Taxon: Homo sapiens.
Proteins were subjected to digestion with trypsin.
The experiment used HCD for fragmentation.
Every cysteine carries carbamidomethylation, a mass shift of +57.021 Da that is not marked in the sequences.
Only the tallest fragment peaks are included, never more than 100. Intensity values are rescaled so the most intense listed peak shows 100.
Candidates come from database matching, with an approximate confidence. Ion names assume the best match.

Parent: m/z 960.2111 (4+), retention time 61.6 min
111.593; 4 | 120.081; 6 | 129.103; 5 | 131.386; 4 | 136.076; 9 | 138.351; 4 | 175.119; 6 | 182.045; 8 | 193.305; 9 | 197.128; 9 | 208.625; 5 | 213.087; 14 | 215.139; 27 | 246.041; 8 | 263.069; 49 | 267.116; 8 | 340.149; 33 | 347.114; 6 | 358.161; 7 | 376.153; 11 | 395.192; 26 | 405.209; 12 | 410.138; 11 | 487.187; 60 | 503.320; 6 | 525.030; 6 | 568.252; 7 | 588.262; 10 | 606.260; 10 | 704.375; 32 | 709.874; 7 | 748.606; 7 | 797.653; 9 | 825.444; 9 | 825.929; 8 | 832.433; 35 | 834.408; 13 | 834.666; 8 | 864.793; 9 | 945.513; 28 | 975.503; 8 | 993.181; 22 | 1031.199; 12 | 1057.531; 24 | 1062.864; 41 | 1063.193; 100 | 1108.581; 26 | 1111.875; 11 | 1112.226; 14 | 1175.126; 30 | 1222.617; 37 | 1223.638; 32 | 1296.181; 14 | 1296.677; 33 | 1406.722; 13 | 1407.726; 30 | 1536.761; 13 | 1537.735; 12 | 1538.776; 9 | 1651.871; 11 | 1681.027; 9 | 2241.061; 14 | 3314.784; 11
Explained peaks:
  175.119 y1
  405.209 y3
  704.375 y5
  832.433 y6
  945.513 y7
  1108.581 y8
  1222.617 y9
  1407.726 y11
  1536.761 y12
  825.444 y13++
  1296.181 y21++
  1062.864 y26+++
  1111.875 y27+++
  358.161 b3
  340.149 b3-H2O
  487.187 b4-H2O
  215.139 a2
  213.087 int PD
  263.069 int DM[+15.9949]
  376.153 int LDM[+15.9949]
  410.138 int DM[+15.9949]F
  120.081 F immonium
  136.076 Y immonium
  1063.193 y26+++ 13C
  1296.677 y21++ 13C
Top hit: ELDM[+15.9949]FPDYGYGWFHTSLILEGKNYLQWLTER
How sure: probable, 90%
Precursor error: -0.8 ppm | Bond coverage: 14 of 30 | Protein match: D-amino-acid oxidase (DAO, P14920) | Observed mass: 3836.815 Da | Residues whose order the peaks leave open: E1-D3, P6-Y10, G11-I18, G21-K22, W27-L28, T29-E30